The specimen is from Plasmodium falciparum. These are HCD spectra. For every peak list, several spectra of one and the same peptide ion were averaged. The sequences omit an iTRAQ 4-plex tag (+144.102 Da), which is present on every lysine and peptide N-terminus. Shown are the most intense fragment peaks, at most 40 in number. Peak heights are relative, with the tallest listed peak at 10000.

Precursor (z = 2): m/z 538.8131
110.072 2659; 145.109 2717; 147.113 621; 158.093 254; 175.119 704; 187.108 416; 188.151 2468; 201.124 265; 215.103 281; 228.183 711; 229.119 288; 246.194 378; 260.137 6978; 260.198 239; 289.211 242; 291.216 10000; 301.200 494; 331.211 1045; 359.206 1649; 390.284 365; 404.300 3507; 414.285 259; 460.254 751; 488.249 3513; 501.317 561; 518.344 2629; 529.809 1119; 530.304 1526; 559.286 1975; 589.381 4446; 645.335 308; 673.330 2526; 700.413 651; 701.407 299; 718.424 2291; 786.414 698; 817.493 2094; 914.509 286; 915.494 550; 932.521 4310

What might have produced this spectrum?
DVEANIK
ID confidence: 99%

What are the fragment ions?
[(145.109, "whole tag"), (201.124, "int VE-CO"), (229.119, "int VE"), (260.137, "b1"), (291.216, "y1"), (331.211, "a2"), (359.206, "b2"), (404.300, "y2"), (460.254, "a3"), (488.249, "b3"), (501.317, "y3-NH3"), (518.344, "y3"), (529.809, "p-H2O++"), (530.304, "p-NH3++"), (559.286, "b4"), (589.381, "y4"), (645.335, "a5"), (673.330, "b5"), (700.413, "y5-H2O"), (701.407, "y5-H2O 13C"), (718.424, "y5"), (786.414, "b6"), (817.493, "y6")]

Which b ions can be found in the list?
b1, b2, b3, b4, b5 and b6.

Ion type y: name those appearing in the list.
y1, y2, y3, y4, y5 and y6.

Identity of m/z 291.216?
m/z 291.216 is due to y1, that is, the last residue (K), charge 1+.